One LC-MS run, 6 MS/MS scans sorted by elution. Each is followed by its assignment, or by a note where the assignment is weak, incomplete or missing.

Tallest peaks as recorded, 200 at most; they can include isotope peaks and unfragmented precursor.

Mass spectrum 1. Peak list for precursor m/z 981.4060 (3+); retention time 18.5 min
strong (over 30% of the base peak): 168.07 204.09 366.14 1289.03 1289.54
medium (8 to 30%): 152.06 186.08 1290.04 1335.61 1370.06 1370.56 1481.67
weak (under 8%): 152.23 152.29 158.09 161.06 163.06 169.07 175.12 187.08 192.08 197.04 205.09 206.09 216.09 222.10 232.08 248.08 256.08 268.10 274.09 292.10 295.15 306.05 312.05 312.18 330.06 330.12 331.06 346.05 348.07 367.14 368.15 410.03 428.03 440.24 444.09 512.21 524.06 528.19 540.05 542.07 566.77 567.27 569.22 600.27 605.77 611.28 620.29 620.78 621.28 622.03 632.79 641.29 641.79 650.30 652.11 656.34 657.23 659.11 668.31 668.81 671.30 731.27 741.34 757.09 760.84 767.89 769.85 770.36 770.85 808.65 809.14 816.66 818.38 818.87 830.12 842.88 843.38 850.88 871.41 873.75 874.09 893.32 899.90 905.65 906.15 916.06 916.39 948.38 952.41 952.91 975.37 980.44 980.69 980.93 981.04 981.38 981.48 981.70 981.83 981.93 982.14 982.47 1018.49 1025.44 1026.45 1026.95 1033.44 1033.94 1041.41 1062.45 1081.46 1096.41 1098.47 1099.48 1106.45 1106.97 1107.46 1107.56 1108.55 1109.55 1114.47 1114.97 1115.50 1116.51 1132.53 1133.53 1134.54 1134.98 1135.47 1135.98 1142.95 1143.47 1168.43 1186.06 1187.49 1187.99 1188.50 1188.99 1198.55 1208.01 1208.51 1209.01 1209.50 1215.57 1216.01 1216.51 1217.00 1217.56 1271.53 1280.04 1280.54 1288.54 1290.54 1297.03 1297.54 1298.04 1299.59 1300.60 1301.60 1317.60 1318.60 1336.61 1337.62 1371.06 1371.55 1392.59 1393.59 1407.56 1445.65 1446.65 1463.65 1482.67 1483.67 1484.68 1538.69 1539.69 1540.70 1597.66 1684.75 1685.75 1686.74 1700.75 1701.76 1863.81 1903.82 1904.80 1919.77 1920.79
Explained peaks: 175.12 [y(1)+ +R], 671.30 [y(5)+], 770.36 [y(6)+ +V], 871.41 [y(7)+ +T], 168.07 [HexNAc-2H2O oxonium], 186.08 [HexNAc-H2O oxonium], 204.09 [HexNAc oxonium], 366.14 [HexHexNAc oxonium], 528.19 [Hex2HexNAc oxonium], 566.77 [Y0++], 668.31 [Y1++], 769.85 [Y2++], 842.88 [Y2+Fuc++], 1132.53 [Y0+], 1335.61 [Y1+], 1481.67 [Y1+Fuc+], 1538.69 [Y2+], 1684.75 [Y2+Fuc+], 1700.75 [Y3+], 169.07 [HexNAc-2H2O oxonium isotope], 187.08 [HexNAc-H2O oxonium isotope], 205.09 [HexNAc oxonium isotope], 206.09 [HexNAc oxonium 2nd isotope], 367.14 [HexHexNAc oxonium isotope], 368.15 [HexHexNAc oxonium 2nd isotope], 567.27 [Y0++ isotope], 668.81 [Y1++ isotope], 843.38 [Y2+Fuc++ isotope], 1133.53 [Y0+ isotope], 1134.54 [Y0+ 2nd isotope], 1336.61 [Y1+ isotope], 1337.62 [Y1+ 2nd isotope], 1482.67 [Y1+Fuc+ isotope], 1483.67 [Y1+Fuc+ 2nd isotope], 1484.68 [Y1+Fuc+ 3rd isotope], 1539.69 [Y2+ isotope], 1540.70 [Y2+ 2nd isotope], 1685.75 [Y2+Fuc+ isotope], 1701.76 [Y3+ isotope]
Best candidate: NFTVAC[Carbamidomethyl]QHR, glycosylated (about 1810 Da of glycan, composition uncertain) (fairly high)
Observed mass: 2941.196 Da

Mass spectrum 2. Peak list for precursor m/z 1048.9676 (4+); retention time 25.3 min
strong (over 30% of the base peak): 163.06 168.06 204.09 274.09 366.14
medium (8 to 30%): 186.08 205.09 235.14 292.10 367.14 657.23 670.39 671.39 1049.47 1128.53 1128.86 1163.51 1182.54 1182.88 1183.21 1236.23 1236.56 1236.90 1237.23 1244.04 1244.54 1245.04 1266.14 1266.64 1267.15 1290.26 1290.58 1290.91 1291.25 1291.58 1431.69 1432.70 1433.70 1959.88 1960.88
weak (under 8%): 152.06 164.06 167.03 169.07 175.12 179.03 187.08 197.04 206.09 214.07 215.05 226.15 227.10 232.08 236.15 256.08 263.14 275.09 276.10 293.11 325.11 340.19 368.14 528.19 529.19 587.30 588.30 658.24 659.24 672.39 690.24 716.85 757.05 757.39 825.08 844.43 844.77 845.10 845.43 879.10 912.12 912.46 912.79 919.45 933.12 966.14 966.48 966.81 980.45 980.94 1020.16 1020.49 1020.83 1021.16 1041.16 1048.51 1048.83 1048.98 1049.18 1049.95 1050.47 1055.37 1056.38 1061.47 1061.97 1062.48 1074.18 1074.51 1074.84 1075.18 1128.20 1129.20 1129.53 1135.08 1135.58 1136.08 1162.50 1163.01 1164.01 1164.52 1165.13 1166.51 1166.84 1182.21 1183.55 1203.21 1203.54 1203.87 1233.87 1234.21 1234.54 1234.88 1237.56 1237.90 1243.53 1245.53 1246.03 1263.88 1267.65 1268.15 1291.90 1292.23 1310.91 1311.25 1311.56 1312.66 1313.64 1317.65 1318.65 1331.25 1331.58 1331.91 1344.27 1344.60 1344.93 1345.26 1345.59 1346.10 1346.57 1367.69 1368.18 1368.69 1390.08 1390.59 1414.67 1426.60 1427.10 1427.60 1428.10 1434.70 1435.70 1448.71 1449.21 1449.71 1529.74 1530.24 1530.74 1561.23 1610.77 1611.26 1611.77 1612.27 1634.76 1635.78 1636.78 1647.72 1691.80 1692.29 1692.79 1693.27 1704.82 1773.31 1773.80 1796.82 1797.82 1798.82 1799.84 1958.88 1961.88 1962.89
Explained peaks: no ion series assigned
Best candidate: unassigned
Observed mass: 4191.841 Da

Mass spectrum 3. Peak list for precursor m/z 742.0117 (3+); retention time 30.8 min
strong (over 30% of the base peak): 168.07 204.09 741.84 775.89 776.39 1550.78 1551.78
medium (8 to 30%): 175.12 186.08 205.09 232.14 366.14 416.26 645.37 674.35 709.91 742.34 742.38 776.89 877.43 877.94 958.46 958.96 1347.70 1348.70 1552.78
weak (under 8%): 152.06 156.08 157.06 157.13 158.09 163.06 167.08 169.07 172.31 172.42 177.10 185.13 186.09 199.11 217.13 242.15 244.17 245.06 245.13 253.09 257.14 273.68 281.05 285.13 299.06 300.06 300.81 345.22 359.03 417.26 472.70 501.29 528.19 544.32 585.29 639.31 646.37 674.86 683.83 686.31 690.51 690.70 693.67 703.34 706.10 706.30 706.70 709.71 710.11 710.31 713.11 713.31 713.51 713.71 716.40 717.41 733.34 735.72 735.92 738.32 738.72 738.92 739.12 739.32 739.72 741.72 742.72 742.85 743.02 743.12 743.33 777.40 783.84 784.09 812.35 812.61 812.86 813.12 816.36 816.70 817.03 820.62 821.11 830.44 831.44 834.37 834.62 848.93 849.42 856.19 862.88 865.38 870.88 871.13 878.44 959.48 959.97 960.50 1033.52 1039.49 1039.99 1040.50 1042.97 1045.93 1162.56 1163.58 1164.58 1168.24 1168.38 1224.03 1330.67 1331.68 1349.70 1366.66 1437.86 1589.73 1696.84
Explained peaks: 175.12 [y(1)+ +R], 232.14 [y(2)+ +G], 345.22 [y(3)+ +L], 416.26 [y(4)+ +A], 544.32 [y(5)+ +Q], 645.37 [y(6)+ +T], 716.40 [y(7)+ +A], 830.44 [y(8)+ +N], 959.48 [y(9)+ +E], 1163.58 [y(11)+ +GF], 185.13 [b(2)+ +AL], 242.15 [b(3)+ +G], 703.34 [b(7)+], 158.09 [y(1)-NH3+], 686.31 [b(7)-NH3+], 157.13 [a(2)+], 168.07 [HexNAc-2H2O oxonium], 186.08 [HexNAc-H2O oxonium], 204.09 [HexNAc oxonium], 366.14 [HexHexNAc oxonium], 528.19 [Hex2HexNAc oxonium], 585.29 [Y2+++], 639.31 [Y3+++], 674.35 [Y0++], 775.89 [Y1++], 848.93 [Y1+Fuc++], 877.43 [Y2++], 958.46 [Y3++], 1039.49 [Y4++], 1347.70 [Y0+], 1550.78 [Y1+], 1696.84 [Y1+Fuc+], 186.09 [internal-NA], 169.07 [HexNAc-2H2O oxonium isotope], 205.09 [HexNAc oxonium isotope], 417.26 [y(4)+ isotope], 646.37 [y(6)+ isotope], 674.86 [Y0++ isotope], 776.39 [Y1++ isotope], 776.89 [Y1++ 2nd isotope], 777.40 [Y1++ 3rd isotope], 831.44 [y(8)+ isotope], 849.42 [Y1+Fuc++ isotope], 877.94 [Y2++ isotope], 878.44 [Y2++ 2nd isotope], 958.96 [Y3++ isotope], 1039.99 [Y4++ isotope], 1040.50 [Y4++ 2nd isotope], 1164.58 [y(11)+ isotope], 1348.70 [Y0+ isotope], 1349.70 [Y0+ 2nd isotope], 1551.78 [Y1+ isotope], 1552.78 [Y1+ 2nd isotope]
Best candidate: ALGFEN[Glycan:HexNAc2Hex2Fuc1]ATQALGR (fairly high)
Molecular formula: C92H150N20O43 | Theoretical neutral mass: 2223.0166 Da | Precursor error: -1.5 ppm | Observed mass: 2223.013 Da

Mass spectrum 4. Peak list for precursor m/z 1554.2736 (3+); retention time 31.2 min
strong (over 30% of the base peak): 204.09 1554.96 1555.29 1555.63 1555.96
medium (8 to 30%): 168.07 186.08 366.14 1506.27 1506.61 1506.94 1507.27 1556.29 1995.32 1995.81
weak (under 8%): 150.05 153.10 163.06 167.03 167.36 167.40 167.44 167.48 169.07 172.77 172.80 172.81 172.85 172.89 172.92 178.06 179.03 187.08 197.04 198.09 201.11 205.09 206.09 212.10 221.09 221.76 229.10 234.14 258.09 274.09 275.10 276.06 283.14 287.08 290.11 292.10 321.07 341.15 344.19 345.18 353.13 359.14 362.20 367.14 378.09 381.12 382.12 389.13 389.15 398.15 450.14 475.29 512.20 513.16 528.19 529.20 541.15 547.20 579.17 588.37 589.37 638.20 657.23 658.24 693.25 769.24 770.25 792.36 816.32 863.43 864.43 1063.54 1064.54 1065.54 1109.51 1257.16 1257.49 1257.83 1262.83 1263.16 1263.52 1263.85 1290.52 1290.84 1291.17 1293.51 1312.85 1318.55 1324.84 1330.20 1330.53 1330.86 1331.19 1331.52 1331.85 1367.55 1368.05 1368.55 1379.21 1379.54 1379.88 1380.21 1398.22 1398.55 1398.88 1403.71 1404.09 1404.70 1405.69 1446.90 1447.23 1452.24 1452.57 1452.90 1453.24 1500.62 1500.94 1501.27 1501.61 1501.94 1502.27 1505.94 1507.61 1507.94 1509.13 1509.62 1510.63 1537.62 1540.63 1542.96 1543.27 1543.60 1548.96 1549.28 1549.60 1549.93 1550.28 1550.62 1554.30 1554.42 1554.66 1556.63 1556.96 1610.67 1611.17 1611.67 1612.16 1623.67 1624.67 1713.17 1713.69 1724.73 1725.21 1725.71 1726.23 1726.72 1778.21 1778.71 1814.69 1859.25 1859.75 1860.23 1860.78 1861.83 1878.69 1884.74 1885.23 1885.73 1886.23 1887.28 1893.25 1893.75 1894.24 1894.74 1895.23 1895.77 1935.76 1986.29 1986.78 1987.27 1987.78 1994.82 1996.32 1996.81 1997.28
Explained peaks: no ion series assigned
Best candidate: unidentified
Observed mass: 4659.799 Da

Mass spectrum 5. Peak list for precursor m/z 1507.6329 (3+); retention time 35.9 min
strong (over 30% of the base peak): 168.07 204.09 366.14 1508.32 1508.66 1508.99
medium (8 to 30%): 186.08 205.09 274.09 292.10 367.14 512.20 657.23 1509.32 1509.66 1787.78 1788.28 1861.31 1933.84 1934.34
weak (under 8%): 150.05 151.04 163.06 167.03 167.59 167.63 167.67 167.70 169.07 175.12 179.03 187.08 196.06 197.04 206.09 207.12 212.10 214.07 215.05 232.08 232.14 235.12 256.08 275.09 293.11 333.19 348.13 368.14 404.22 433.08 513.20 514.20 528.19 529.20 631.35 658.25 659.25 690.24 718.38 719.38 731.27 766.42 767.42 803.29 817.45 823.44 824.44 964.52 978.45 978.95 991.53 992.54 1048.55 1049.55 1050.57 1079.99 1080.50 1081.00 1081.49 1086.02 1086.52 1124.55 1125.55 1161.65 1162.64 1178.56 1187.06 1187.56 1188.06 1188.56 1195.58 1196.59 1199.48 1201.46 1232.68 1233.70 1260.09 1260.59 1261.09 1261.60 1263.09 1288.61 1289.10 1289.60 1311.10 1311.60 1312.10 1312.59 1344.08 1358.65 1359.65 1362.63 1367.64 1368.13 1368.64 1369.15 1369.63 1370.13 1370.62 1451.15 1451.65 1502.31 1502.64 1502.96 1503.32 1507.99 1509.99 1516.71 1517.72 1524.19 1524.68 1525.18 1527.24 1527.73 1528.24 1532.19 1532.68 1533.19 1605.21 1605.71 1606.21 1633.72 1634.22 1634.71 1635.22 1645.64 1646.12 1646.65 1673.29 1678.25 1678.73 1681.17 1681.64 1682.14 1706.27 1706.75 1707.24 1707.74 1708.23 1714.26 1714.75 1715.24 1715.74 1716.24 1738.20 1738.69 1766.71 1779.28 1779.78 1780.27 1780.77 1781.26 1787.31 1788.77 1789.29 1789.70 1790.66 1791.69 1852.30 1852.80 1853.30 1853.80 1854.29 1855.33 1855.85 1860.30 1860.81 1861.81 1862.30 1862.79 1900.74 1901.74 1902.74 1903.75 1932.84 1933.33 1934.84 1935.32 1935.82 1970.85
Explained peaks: 175.12 [y(1)+ +R], 232.14 [y(2)+ +G], 333.19 [y(3)+ +T], 404.22 [y(4)+ +A], 718.38 [y(7)+ +SNL], 964.52 [y(9)+ +FV], 1124.55 [y(10)+ +C[Carbamidomethyl]], 1195.58 [y(11)+ +A], 1358.65 [y(12)+ +Y], 1516.71 [y(14)+ +GT], 978.45 [y(18)++], 168.07 [HexNAc-2H2O oxonium], 186.08 [HexNAc-H2O oxonium], 204.09 [HexNAc oxonium], 274.09 [NeuAc-H2O oxonium], 292.10 [NeuAc oxonium], 366.14 [HexHexNAc oxonium], 512.20 [HexHexNAcFuc oxonium], 528.19 [Hex2HexNAc oxonium], 657.23 [HexHexNAcNeuAc oxonium], 1187.06 [Y1++], 1260.09 [Y1+Fuc++], 212.10 [internal-PN], 169.07 [HexNAc-2H2O oxonium isotope], 187.08 [HexNAc-H2O oxonium isotope], 205.09 [HexNAc oxonium isotope], 275.09 [NeuAc-H2O oxonium isotope], 293.11 [NeuAc oxonium isotope], 367.14 [HexHexNAc oxonium isotope], 368.14 [HexHexNAc oxonium 2nd isotope], 513.20 [HexHexNAcFuc oxonium isotope], 514.20 [HexHexNAcFuc oxonium 2nd isotope], 529.20 [Hex2HexNAc oxonium isotope], 719.38 [y(7)+ isotope], 978.95 [y(18)++ isotope], 1125.55 [y(10)+ isotope], 1187.56 [Y1++ isotope], 1188.06 [Y1++ 2nd isotope], 1188.56 [Y1++ 3rd isotope], 1196.59 [y(11)+ isotope], 1260.59 [Y1+Fuc++ isotope], 1261.09 [Y1+Fuc++ 2nd isotope], 1261.60 [Y1+Fuc++ 3rd isotope], 1359.65 [y(12)+ isotope], 1517.72 [y(14)+ isotope]
Best candidate: ITPNNN[Glycan:HexNAc4Hex5Fuc1NeuAc2]GTYAC[Carbamidomethyl]FVSNLATGR (fairly high)
Molecular formula: C182H290N34O96S | Theoretical neutral mass: 4519.8577 Da | Precursor error: +4.2 ppm | Observed mass: 4519.877 Da

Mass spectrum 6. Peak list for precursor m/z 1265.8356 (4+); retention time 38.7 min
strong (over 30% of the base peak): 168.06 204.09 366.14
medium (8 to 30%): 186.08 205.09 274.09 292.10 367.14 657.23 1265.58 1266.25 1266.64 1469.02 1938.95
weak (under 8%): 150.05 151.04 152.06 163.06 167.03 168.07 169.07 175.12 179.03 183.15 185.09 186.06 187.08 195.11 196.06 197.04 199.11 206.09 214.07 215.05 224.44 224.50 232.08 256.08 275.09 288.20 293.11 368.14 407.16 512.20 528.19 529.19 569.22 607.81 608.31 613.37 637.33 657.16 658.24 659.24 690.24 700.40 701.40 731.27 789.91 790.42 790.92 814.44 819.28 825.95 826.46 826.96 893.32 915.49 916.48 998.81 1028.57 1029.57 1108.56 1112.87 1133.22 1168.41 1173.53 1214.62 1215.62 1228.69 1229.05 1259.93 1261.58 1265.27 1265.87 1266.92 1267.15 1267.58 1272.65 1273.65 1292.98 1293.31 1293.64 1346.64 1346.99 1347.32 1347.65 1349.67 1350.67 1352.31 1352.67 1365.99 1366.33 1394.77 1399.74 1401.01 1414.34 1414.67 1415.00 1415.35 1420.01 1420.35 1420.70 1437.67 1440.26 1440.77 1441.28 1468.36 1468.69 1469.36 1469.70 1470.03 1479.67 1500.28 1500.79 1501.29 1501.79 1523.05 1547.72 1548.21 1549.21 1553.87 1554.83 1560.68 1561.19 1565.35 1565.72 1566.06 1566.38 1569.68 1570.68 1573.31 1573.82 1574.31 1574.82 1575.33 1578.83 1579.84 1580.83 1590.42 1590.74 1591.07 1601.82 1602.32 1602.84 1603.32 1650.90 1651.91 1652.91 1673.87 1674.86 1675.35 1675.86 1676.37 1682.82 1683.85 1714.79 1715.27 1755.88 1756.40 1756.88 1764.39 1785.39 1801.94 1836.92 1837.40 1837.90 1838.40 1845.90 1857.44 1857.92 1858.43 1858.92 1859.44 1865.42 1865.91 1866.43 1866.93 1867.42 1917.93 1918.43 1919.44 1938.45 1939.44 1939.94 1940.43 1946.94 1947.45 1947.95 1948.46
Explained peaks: 175.12 [y(1)+ +R], 288.20 [y(2)+ +L], 613.37 [y(5)+ +PVE], 700.40 [y(6)+ +S], 814.44 [y(7)+ +N], 915.49 [y(8)+ +T], 1028.57 [y(9)+ +L], 1228.69 [y(11)+ +TV], 1650.90 [y(15)+], 825.95 [y(15)++], 168.06 [HexNAc-2H2O oxonium], 186.08 [HexNAc-H2O oxonium], 204.09 [HexNAc oxonium], 274.09 [NeuAc-H2O oxonium], 292.10 [NeuAc oxonium], 366.14 [HexHexNAc oxonium], 512.20 [HexHexNAcFuc oxonium], 528.19 [Hex2HexNAc oxonium], 657.23 [HexHexNAcNeuAc oxonium], 1500.28 [Y1++], 1573.31 [Y1+Fuc++], 1601.82 [Y2++], 1674.86 [Y2+Fuc++], 1265.58 [precursor++++], 185.09 [internal-SP], 195.11 [internal-PP], 199.11 [internal-TP], 169.07 [HexNAc-2H2O oxonium isotope], 187.08 [HexNAc-H2O oxonium isotope], 205.09 [HexNAc oxonium isotope], 206.09 [HexNAc oxonium 2nd isotope], 275.09 [NeuAc-H2O oxonium isotope], 293.11 [NeuAc oxonium isotope], 367.14 [HexHexNAc oxonium isotope], 368.14 [HexHexNAc oxonium 2nd isotope], 529.19 [Hex2HexNAc oxonium isotope], 658.24 [HexHexNAcNeuAc oxonium isotope], 659.24 [HexHexNAcNeuAc oxonium 2nd isotope], 701.40 [y(6)+ isotope], 826.46 [y(15)++ isotope], 826.96 [y(15)++ 2nd isotope], 1029.57 [y(9)+ isotope], 1500.79 [Y1++ isotope], 1501.29 [Y1++ 2nd isotope], 1501.79 [Y1++ 3rd isotope], 1573.82 [Y1+Fuc++ isotope], 1574.31 [Y1+Fuc++ 2nd isotope], 1574.82 [Y1+Fuc++ 3rd isotope], 1602.32 [Y2++ isotope], 1651.91 [y(15)+ isotope], 1652.91 [y(15)+ 2nd isotope], 1675.35 [Y2+Fuc++ isotope], 1675.86 [Y2+Fuc++ 2nd isotope], 1676.37 [Y2+Fuc++ 3rd isotope]
Best candidate: RSN[Glycan:HexNAc5Hex5Fuc1NeuAc1]YTPITNVPPEVTVLTNSPVELR selected as M+1 (fairly high)
Molecular formula: C210H344N40O102 | Theoretical neutral mass: 5058.2961 Da | Observed mass: 5059.313 Da (M+1 peak)

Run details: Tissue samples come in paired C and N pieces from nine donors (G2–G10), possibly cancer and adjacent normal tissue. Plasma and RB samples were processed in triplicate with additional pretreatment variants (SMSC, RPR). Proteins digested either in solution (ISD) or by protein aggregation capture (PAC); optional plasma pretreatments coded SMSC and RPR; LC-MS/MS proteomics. Protein cleavage by trypsin. The method of fragmentation was HCD.